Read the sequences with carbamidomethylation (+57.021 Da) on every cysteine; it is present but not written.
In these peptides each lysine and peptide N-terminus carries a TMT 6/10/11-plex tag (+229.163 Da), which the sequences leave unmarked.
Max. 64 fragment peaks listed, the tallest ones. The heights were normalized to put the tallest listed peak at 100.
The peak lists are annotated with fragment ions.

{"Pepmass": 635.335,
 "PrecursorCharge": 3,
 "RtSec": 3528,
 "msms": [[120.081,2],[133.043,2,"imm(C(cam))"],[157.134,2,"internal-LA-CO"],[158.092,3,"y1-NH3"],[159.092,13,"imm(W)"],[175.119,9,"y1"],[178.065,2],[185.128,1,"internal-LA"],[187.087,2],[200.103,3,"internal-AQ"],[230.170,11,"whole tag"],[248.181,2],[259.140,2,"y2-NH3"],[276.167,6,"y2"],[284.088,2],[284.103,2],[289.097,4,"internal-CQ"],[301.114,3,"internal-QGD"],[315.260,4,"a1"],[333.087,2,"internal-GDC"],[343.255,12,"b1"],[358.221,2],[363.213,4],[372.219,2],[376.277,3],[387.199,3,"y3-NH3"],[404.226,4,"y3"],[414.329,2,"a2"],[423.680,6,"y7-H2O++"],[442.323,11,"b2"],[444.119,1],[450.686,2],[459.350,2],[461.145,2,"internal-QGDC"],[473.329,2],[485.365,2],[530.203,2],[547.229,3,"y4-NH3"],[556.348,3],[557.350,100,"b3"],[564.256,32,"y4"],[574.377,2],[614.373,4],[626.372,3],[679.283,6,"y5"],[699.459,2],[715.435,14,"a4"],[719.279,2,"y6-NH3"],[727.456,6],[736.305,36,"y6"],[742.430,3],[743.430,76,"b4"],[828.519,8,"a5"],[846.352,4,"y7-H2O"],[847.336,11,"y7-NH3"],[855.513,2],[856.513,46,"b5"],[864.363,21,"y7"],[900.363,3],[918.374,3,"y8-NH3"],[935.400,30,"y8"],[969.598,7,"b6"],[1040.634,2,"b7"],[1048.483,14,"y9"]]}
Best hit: LVDWLLAQGDCQTR
Chance of being right: 99%
Mods: only the fixed ones
Molecular formula: C80[13C]4H135N22[15N]O25S
Bonds covered: 13 of 13
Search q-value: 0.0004
Measured neutral mass: 1902.983 Da

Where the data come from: The sample derives from Rattus norvegicus. The sample: material: whole brain. The protease used was trypsin. Precursors were fragmented using HCD; instrument: Orbitrap Fusion.